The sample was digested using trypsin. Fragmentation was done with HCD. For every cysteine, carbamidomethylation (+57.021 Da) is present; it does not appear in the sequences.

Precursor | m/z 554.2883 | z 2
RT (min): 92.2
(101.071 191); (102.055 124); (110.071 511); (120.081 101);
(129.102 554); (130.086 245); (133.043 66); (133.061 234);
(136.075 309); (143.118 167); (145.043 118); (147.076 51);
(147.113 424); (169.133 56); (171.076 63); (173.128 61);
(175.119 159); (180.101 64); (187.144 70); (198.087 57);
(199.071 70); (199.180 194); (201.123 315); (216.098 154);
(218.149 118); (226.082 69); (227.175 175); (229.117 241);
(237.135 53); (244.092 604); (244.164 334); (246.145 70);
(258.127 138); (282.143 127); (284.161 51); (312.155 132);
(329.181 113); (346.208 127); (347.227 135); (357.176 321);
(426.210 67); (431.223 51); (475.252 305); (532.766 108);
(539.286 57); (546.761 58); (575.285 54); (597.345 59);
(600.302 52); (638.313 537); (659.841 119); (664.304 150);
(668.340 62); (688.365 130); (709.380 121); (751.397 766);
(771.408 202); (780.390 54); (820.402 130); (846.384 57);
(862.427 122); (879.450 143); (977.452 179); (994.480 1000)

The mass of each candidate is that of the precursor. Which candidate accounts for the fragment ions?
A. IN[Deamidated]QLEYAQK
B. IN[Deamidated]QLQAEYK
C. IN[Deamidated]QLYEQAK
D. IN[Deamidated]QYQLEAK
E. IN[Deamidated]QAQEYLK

Answer: C
Number of matched b and y ions: 8 for A, 7 for B, 10 for C, 7 for D and 6 for E.

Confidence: secure
Identified fragments:
imm(Q) 101.071
imm(E) 102.055
y1-H2O 129.102
y1-NH3 130.086
imm(Y) 136.075
y1 147.113
a2 201.123
int. N[Deamidated]Q-CO 216.098
y2 218.149
b2 229.117
int. N[Deamidated]Q 244.092
a3 329.181
y3 346.208
b3 357.176
y7-H2O++ 431.223
y4 475.252
y5 638.313
y6 751.397
y7-NH3 862.427
y7 879.450
y8-NH3 977.452
y8 994.480